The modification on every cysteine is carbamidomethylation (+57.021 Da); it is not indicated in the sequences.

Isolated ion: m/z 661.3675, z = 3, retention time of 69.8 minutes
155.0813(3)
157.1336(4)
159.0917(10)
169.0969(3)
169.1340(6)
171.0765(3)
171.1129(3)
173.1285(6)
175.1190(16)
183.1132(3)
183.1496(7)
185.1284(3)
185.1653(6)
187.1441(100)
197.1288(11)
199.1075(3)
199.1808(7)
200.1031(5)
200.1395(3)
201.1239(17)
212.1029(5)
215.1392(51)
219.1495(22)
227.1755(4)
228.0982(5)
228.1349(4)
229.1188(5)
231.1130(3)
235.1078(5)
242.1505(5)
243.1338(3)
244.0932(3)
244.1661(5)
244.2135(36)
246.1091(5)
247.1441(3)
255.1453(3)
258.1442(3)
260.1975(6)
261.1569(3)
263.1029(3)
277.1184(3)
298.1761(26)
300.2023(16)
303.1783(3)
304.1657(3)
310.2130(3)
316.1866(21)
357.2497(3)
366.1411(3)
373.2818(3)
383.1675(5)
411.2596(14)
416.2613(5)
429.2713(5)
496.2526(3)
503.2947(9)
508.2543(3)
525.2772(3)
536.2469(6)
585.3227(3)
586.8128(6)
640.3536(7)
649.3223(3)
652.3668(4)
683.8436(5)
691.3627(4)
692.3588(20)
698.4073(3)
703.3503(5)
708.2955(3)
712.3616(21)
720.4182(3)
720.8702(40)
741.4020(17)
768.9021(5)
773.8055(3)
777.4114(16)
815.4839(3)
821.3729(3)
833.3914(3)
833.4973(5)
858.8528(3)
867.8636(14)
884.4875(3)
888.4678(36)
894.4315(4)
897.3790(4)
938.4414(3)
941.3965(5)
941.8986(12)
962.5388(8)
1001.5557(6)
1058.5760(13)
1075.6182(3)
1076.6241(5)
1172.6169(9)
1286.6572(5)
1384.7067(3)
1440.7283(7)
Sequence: TITLIGPNNGIFTHSLQR
Certainty: high, 99%
Calculated mass: 1981.0745 Da
Precursor error: +3.1 ppm
Intensity explained: 62%
Bonds covered: 16 of 17
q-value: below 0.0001
Residues the ladder does not order: T1-I2
Fragment matches: 155.0813 [int(GP)]; 171.1129 [int(IG)]; 173.1285 [int(SL-CO)]; 175.1190 [y1]; 183.1132 [int(SL-H2O)]; 187.1441 [a2]; 197.1288 [b2-H2O]; 199.1808 [int(LI-CO)]; 201.1239 [int(SL)]; 212.1029 [int(PN)]; 215.1392 [b2]; 227.1755 [int(LI)]; 242.1505 [int(LQ)]; 298.1761 [b3-H2O]; 303.1783 [y2]; 316.1866 [b3]; 383.1675 [int(GPNN)]; 411.2596 [b4-H2O]; 416.2613 [y3]; 429.2713 [b4]; 496.2526 [int(PNNGI)]; 503.2947 [y4]; 586.8128 [y10++]; 640.3536 [y5]; 683.8436 [y12-NH3++]; 692.3588 [y12++]; 712.3616 [y13-NH3++]; 720.8702 [y13++]; 741.4020 [y6]; 768.9021 [y14-NH3++]; 777.4114 [y14++]; 884.4875 [y16++]; 888.4678 [y7]; 1001.5557 [y8]; 1058.5760 [y9]; 1172.6169 [y10]; 1286.6572 [y11]; 1440.7283 [y13]

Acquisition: This sample is of Entamoeba histolytica HM-1:IMSS origin. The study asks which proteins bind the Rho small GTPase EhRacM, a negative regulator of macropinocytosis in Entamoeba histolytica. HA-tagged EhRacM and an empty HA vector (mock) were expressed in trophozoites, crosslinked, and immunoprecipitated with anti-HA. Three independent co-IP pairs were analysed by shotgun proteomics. Recorded for this sample: strain: HM-1:IMSS; material: trophozoites; genotype: HA-EhRacM overexpression; treatment: DSP crosslinking; medium: BIS medium; extract: anti-HA co-immunoprecipitation eluate. For digestion, trypsin was used. Data were collected on Orbitrap Fusion Lumos.